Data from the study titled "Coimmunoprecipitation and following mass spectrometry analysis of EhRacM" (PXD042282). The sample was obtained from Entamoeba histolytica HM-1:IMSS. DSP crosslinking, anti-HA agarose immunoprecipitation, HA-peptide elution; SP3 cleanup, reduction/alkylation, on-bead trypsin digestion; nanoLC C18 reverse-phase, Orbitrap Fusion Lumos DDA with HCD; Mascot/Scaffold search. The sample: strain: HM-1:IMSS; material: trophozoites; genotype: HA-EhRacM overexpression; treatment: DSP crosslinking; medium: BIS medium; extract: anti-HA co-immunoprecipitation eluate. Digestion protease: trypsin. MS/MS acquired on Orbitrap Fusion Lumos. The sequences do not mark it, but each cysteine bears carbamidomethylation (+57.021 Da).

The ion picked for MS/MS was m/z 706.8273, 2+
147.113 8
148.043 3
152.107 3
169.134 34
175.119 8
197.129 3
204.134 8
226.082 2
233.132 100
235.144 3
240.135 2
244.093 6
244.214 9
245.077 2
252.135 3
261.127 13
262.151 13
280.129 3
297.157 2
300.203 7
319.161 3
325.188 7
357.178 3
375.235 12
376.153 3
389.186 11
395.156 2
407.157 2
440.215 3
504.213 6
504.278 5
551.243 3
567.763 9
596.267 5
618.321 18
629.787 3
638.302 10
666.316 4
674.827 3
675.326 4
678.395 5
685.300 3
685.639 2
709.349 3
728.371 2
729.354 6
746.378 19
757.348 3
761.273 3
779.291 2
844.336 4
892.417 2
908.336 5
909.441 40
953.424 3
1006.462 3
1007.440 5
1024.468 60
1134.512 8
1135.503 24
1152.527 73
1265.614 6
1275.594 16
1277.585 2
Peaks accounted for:
m/z 175.119: y1 +R
m/z 262.151: y2 +S
m/z 375.235: y3 +I
m/z 504.278: y4 +E
m/z 618.321: y5 +N
m/z 746.378: y6 +Q
m/z 909.441: y7 +Y
m/z 1024.468: y8 +D
m/z 1152.527: y9 +Q
m/z 1265.614: y10 +I
m/z 261.127: b2 +M[Oxidation]I
m/z 389.186: b3 +Q
m/z 504.213: b4 +D
m/z 728.371: y6-H2O
m/z 729.354: y6-NH3
m/z 892.417: y7-NH3
m/z 1006.462: y8-H2O
m/z 1007.440: y8-NH3
m/z 1134.512: y9-H2O
m/z 1135.503: y9-NH3
m/z 567.763: y9-H2O(2+)
m/z 197.129: b2-CH4SO
m/z 325.188: b3-CH4SO
m/z 440.215: b4-CH4SO
m/z 233.132: a2
m/z 674.827: parent-CH4SO(2+)
m/z 244.093: int(QD)
m/z 357.178: int(IQD)
m/z 407.157: int(QDY)
m/z 675.326: parent-CH4SO(2+) iso1
ID: M[Oxidation]IQDYQNEISR
Match probability: 99%
Mods: oxidation on M1
Chemical formula: C58H93N17O22S
Monoisotopic mass: 1411.6402 Da
Error: -0.1 ppm
Matched intensity: 73%
Residues whose order the peaks leave open: none